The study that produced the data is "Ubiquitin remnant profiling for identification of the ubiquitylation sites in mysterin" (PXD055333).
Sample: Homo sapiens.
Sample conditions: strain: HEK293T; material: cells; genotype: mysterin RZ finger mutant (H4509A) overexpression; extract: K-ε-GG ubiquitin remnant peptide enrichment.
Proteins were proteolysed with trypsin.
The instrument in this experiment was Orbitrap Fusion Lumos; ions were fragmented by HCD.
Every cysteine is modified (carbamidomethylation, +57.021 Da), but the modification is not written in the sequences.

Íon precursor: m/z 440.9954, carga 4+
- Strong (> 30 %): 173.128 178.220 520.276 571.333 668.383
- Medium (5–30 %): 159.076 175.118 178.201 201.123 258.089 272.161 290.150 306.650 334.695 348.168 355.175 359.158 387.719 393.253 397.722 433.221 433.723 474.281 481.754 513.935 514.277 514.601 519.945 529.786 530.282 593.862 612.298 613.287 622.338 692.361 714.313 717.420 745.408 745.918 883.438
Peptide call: IGTPTRPCPLPPGK[GG]R
How sure: 0.90
Modifications: a diglycine remnant of ubiquitin on K14; Calculated monoisotopic mass: 1759.9516 Da; Mass error: +0.5 ppm; Intensity explained: 29%; From protein: Epidermal growth factor receptor substrate 15 (EPS15, P42566); Location: 775-789; Protein's organism: Homo sapiens; Precursor neutral mass: 1759.952 Da
Annotation: 175.12 = y1, 474.28 = y3, 571.33 = y4, 668.38 = y5, 334.70 = y5^2+, 745.41 = y12^2+, 272.16 = b3, 883.44 = b8, 433.22 = b8-H2O^2+, 481.75 = b9-H2O^2+